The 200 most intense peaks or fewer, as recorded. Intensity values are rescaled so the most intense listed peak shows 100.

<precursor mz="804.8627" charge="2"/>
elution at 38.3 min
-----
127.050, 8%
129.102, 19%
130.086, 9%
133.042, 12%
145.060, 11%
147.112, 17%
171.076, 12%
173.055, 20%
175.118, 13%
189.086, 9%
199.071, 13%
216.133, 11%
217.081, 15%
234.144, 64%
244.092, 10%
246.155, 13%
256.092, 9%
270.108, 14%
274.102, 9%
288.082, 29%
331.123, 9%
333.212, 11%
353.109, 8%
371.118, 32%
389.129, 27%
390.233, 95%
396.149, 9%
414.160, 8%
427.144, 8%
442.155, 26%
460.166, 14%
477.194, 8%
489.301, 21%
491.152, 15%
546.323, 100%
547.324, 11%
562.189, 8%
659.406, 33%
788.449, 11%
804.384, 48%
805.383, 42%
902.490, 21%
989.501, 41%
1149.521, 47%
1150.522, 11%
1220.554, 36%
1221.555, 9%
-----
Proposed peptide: N(deam)GDTAC(cam)SNEIGVGVSK, probability 99%
Modified residues: deamidation on N1 and carbamidomethylation on C6 | Theoretical neutral mass: 1607.7097 Da | Order not shown by the fragments: N1-G2, C6-S7
Peak annotations: y1-H2O at 129.102; y1-NH3 at 130.086; imm C(cam) at 133.042; a2 at 145.060; y1 at 147.112; b2 at 173.055; internal DT-CO at 189.086; internal DT-H2O at 199.071; y2-H2O at 216.133; internal DT at 217.081; y2 at 234.144; internal NE at 244.092; internal GDT-H2O at 256.092; internal GDT at 274.102; b3 at 288.082; internal SNE at 331.123; y3 at 333.212; b4-H2O at 371.118; b4 at 389.129; y4 at 390.233; b5-H2O at 442.155; b5 at 460.166; y5 at 489.301; internal C(cam)SNE at 491.152; y6 at 546.323; y6 M+1 at 547.324; y7 at 659.406; y8 at 788.449; y9 at 902.490

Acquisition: Biological source: Homo sapiens. Experimental condition: clinical group: histologically normal; time: adult; material: ovary; extract: basic reversed-phase peptide fractionation; method: basic reversed-phase fractionation, LTQ Orbitrap Elite; fraction: 16. The fragments were produced by HCD.